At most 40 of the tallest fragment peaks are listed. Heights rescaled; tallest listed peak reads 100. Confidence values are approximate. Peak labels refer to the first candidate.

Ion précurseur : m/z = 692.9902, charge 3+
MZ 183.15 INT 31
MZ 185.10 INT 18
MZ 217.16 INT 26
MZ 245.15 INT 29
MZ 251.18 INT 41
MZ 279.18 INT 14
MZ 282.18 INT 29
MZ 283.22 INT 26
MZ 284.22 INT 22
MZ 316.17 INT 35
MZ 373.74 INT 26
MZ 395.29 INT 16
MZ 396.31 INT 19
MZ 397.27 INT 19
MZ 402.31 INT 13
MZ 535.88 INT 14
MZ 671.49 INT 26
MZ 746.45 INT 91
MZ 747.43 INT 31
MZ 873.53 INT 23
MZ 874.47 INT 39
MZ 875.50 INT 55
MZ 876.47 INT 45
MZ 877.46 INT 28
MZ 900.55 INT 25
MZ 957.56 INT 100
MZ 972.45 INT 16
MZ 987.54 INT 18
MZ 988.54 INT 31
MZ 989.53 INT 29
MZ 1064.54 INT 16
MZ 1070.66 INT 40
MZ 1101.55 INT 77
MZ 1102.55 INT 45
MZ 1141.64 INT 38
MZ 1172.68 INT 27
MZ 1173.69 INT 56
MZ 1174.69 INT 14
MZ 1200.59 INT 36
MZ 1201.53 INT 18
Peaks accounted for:
  251.18 a2
  279.18 b2
  1064.54 y9
Putative IDs:
* MFTFTQEQAENFYGVHK - weak, 60%
* ALEAHMDGFEVMPMAQATK - very weak, 20%
Neutral mass: 2075.949 Da

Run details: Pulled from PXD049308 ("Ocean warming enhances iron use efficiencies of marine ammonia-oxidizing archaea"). The sample derives from Nitrosopumilus maritimus SCM1. Conditions of this sample: strain: SCM1; material: whole cells; medium: trace metal clean medium with 1 mM ammonia. Digest: trypsin. Instrument: Orbitrap Fusion. MS2 resolution: low (0.5 m/z tolerance).